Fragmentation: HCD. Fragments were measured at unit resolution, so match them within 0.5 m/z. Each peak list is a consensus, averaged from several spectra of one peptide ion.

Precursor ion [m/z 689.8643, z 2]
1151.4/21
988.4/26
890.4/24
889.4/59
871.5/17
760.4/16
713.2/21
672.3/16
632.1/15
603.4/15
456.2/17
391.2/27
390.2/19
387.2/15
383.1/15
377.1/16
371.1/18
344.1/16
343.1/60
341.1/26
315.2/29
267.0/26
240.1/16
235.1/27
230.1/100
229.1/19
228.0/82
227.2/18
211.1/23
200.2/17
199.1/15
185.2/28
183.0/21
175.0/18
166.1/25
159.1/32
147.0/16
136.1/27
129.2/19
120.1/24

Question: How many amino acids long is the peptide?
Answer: 12 residues long.

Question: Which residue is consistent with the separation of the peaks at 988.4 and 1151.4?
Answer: The spacing of 163.0 matches tyrosine (Y), whose residue mass is 163.1.

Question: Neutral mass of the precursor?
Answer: 1377.714 Da, i.e. (m/z − 1.00728) × 2.

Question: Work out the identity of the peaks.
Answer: y2-H2O 230.1 | b2 228.0 | y8 889.4 | b3 391.2 | immonium Y 136.1 | y9 988.4 | y8 M+1 890.4 | b2-NH3 211.1 | y10 1151.4 | y4 390.2 | y8-H2O 871.5 | a2 200.2 | y1 147.0 | y7 760.4 | y6 632.1

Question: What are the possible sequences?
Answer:
1. LNYVEQELAATK - 99%

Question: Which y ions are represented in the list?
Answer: y1, y4, y6, y7, y8, y9 and y10.

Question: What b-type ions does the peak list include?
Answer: b2 and b3.

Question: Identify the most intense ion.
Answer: Peak m/z 230.1 -> y2-H2O: the last 2 residues (TK), charge 1+ after loss of water.